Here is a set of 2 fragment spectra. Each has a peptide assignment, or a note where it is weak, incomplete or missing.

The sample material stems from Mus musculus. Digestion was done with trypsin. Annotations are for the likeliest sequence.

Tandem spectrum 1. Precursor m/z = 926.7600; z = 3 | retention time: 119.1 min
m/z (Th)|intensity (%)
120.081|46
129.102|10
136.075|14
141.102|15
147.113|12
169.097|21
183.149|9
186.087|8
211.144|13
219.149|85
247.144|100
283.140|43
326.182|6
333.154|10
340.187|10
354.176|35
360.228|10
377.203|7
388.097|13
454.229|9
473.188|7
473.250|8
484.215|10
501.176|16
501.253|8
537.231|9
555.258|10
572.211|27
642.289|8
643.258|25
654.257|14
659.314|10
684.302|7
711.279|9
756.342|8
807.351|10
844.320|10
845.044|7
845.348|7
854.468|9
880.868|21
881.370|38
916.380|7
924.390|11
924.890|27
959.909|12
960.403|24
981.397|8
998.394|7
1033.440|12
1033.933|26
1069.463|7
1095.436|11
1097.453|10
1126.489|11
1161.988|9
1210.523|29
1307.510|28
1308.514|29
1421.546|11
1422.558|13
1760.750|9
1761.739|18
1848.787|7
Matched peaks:
y1 +K	147.113
y3 +TE	377.203
y4 +C(cam)	537.231
y5 +F	684.302
y6 +C(cam)	844.320
y7 +H	981.397
y8 +N	1095.436
y10 +PD	1307.510
y10++	654.257
y11 +N	1421.546
y11++	711.279
y14 +PLQ(deam)	1760.750
y14++	880.868
y15++ +S	924.390
y16++ +A	959.909
y17++ +F	1033.440
b2 +FV	247.144
b3 +L	360.228
y1-H2O	129.102
a2	219.149
int(PAN)	283.140
int(NAF)	333.154
int(PLQ(deam))	340.187
int(PANA)	354.176
int(PLQ(deam)N)	454.229
Imm-F	120.081
y14++ isotope	881.370
y16++ isotope	960.403
y17++ isotope	1033.933
y10 isotope	1308.514
y11 isotope	1422.558
y14 isotope	1761.739
Possible identities:
- FVLPANAFASPLQ(deam)NPDNHC(cam)FC(cam)TEK (confidence 70%)
- FVLPANAFASPLQN(deam)PDNHC(cam)FC(cam)TEK (confidence 25%)
Protein: Platelet glycoprotein 4 (Cd36, Q08857)
Residues: 293-316
Measured neutral mass: 2777.258 Da

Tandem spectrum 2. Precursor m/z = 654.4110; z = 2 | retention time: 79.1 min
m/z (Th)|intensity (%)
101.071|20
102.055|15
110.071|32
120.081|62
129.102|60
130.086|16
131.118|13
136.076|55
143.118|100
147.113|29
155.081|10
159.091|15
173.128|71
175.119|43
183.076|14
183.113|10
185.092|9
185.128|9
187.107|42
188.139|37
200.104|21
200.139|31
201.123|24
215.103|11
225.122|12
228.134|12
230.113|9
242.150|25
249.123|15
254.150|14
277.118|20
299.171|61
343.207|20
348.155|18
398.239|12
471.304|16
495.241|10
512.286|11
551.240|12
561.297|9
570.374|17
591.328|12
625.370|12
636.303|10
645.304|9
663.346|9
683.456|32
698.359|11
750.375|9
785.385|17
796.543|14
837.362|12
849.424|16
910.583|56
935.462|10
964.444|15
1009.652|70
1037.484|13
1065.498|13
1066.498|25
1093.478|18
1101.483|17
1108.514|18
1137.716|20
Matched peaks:
y1 +R	175.119
y3 +PA	343.207
y4 +K	471.304
y5 +V	570.374
y6 +L	683.456
y7 +I	796.543
y8 +N	910.583
y9 +V	1009.652
y10 +Q	1137.716
b2 +(cam)-LQ	299.171
b3 +V	398.239
b4 +N	512.286
b5 +I	625.370
a1	143.118
Imm-Q	101.071
Possible identities:
- (cam)-LQVNILVKPAR (confidence 85%)
- something else (confidence 15%)
Calculated monoisotopic mass: 1306.8085 Da
Protein: Platelet glycoprotein 4 (Cd36, Q08857)
Residues: 387-397
Measured neutral mass: 1306.807 Da